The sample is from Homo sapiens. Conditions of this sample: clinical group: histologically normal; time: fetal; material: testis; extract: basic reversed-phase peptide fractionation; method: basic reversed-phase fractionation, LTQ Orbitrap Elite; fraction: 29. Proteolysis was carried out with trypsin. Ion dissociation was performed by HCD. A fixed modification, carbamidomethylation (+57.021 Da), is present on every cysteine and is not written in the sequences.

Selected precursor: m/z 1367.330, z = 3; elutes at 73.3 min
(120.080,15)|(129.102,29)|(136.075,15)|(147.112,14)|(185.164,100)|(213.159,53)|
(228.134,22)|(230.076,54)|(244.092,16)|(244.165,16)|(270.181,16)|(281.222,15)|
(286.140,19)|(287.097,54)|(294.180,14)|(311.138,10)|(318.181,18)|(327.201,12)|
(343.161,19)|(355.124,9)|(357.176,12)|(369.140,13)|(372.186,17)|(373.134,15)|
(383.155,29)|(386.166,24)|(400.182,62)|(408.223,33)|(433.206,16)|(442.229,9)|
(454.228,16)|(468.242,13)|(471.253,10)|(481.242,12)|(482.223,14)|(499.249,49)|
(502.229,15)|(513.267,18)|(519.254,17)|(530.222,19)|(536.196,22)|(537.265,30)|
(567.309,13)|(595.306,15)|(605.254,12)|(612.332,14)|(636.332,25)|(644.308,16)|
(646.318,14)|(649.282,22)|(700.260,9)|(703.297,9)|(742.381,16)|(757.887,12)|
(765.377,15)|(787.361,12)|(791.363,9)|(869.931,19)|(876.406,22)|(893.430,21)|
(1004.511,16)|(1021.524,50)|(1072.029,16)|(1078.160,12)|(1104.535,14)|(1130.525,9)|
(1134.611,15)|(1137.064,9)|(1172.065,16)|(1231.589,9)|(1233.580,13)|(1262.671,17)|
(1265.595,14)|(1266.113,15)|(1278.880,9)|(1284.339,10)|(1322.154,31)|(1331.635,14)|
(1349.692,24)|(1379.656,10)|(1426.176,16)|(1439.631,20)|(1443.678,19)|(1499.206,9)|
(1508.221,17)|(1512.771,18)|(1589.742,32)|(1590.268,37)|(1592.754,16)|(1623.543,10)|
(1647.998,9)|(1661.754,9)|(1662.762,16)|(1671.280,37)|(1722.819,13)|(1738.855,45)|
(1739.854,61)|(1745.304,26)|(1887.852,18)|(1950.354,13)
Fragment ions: 120.080: immonium F, 129.102: y1-H2O, 136.075: immonium Y, 147.112: y1, 185.164: a2, 213.159: b2, 228.134: int(IN), 230.076: int(ND), 244.092: int(EN), 286.140: int(DGL), 287.097: int(NDG), 294.180: y2, 311.138: int(FY), 318.181: int(GLF), 327.201: b3, 343.161: int(IND), 357.176: int(QEV), 400.182: int(INDG), 408.223: y3, 433.206: int(DGLF), 442.229: b4, 471.253: a5, 481.242: b5-H2O, 482.223: b5-NH3, 499.249: b5, 519.254: y4-H2O, 537.265: y4, 595.306: b6-NH3, 605.254: int(PEYSQ), 612.332: b6, 636.332: y5, 742.381: b7-NH3, 765.377: y6, 869.931: y14++, 876.406: y7-NH3, 893.430: y7, 1004.511: y8-NH3, 1021.524: y8, 1072.029: y17++, 1134.611: y9, 1172.065: y19++, 1262.671: y10, 1349.692: y11, 1443.678: y23++, 1499.206: y24-H2O++, 1508.221: y24++, 1512.771: y12, 1589.742: y25++, 1662.762: y26-NH3++, 1671.280: y26++, 1738.855: y14, 1739.854: y14 13C
First choice: VINDGLFYYEQ[Deamidated]DLWAEKFEPEYSQIKQEVENFK
Estimated confidence: almost certain
Modified residues: deamidation on Q11
Chemical formula: C191H271N41O60
Monoisotopic mass: 4098.9415 Da
Share of listed intensity explained: 64%
Cleavages seen: 24 of 32
Protein match: La-related protein 1 (LARP1, Q6PKG0)
Protein positions: 678-710
Residues whose order the peaks leave open: V1-I2, Q11-W14, A15-E16, K17-E19, P20-E21